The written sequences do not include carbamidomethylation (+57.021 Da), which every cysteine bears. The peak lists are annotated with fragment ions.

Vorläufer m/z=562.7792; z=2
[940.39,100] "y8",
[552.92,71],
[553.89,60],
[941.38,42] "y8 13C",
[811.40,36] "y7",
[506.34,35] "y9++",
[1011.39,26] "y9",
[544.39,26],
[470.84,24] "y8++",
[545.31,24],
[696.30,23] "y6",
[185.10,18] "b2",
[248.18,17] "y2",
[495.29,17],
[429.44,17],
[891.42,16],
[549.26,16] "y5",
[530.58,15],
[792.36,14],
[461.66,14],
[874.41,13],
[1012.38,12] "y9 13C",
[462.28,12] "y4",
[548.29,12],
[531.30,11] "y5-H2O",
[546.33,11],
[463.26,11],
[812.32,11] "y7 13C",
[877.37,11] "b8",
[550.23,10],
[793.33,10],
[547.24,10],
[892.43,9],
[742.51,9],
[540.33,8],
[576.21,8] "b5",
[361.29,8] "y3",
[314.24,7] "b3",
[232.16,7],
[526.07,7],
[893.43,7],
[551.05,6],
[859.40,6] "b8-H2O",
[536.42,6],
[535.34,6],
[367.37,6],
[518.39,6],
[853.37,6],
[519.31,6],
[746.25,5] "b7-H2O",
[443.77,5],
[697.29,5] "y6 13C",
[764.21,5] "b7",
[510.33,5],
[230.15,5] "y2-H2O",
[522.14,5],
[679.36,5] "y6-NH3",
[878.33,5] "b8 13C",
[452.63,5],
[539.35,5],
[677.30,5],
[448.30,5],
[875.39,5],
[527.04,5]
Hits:
1) IAEDM(ox)STITK (prob. 99%)
Chemical formula: C46H81N11O19S; Precursor mass error: +0.7 ppm; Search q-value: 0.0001; Neutral mass: 1123.544 Da; Stretches of unproven order: T9-K10

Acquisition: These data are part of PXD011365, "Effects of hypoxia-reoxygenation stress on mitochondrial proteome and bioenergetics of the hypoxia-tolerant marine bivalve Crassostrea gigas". The specimen is from Magallana gigas. The sample: material: gill mitochondria; extract: phosphoprotein-enriched mitochondrial proteins. The protease used was trypsin. Fragment tolerance: 0.5 m/z.